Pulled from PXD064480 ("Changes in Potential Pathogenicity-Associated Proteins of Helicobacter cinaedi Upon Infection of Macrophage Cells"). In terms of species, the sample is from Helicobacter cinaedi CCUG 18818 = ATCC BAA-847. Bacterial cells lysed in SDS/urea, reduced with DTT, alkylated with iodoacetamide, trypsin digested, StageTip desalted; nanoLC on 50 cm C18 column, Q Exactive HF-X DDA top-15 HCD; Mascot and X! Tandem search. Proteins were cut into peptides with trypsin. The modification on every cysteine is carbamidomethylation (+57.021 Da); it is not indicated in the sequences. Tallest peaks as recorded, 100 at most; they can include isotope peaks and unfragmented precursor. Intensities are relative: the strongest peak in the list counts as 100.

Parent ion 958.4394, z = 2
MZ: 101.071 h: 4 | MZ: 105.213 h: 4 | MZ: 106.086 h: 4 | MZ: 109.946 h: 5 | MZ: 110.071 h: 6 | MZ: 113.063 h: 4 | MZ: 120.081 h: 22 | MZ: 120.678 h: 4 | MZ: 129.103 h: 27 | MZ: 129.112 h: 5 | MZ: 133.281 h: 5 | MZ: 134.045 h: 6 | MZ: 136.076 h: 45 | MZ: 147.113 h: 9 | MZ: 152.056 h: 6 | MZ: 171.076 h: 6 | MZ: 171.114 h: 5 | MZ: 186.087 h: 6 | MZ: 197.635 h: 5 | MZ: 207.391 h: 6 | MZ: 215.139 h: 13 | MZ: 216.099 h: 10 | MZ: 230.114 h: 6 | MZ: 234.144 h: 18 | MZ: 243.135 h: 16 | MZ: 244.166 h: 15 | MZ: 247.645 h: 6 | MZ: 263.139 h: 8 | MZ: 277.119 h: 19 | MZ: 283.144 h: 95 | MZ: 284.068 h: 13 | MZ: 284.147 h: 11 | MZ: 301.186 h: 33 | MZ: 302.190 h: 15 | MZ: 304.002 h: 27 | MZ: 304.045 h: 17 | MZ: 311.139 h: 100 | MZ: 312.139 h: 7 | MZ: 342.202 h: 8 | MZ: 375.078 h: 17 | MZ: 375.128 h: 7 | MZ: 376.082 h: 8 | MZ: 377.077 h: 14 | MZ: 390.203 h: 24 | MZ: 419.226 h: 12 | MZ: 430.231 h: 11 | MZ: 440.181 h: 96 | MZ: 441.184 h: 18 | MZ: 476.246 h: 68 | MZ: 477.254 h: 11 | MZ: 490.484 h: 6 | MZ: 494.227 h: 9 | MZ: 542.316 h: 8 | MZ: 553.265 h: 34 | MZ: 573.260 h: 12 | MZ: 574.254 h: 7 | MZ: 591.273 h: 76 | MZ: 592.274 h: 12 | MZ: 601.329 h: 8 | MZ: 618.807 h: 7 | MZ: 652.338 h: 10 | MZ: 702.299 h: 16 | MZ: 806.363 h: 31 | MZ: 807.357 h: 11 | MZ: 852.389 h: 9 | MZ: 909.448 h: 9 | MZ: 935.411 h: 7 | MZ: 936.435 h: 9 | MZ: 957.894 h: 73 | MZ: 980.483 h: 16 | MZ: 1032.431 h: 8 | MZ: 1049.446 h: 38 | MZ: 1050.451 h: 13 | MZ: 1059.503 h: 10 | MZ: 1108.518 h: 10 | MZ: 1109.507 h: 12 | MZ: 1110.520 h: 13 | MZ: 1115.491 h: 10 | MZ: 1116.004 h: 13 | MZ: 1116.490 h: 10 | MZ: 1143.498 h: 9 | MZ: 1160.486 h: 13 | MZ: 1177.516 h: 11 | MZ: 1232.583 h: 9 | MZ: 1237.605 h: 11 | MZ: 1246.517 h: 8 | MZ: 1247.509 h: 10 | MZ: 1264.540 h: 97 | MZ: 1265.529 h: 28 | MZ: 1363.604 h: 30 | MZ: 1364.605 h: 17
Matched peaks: {"147.11": "y1", "234.14": "y2", "419.23": "y4", "476.25": "y5", "591.27": "y6", "806.36": "y8", "935.41": "y9", "1049.45": "y10", "1177.52": "y11", "1264.54": "y12", "1363.60": "y13", "311.14": "b2", "440.18": "b3", "553.27": "b4", "652.34": "b5", "1110.52": "b9", "129.10": "y1-H2O", "573.26": "y6-H2O", "574.25": "y6-NH3", "702.30": "y7-NH3", "1032.43": "y10-NH3", "1160.49": "y11-NH3", "1246.52": "y12-H2O", "1247.51": "y12-NH3", "283.14": "a2", "186.09": "int(GQ)", "215.14": "int(EL-CO)", "216.10": "int(SQ)", "243.14": "int(EL)", "277.12": "int(FE)", "342.20": "int(ELV)", "390.20": "int(FEL)", "101.07": "imm. Q", "120.08": "imm. F", "136.08": "imm. Y", "284.15": "a2 M+1", "312.14": "b2 M+1", "441.18": "b3 M+1", "477.25": "y5 M+1", "592.27": "y6 M+1", "1050.45": "y10 M+1", "1364.61": "y13 M+1"}
Putative peptide: YFELVSQNESQN[+0.9840]GGQSK - near certain
Chemical formula: C81H122N22O32
Monoisotopic mass: 1914.8596 Da
Precursor mass error: +2.5 ppm
Backbone bonds with an ion: 13 of 16
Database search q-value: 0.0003
Measured neutral mass: 1914.864 Da
Order taken from the database: Y1-F2, S10-Q11, G14-Q15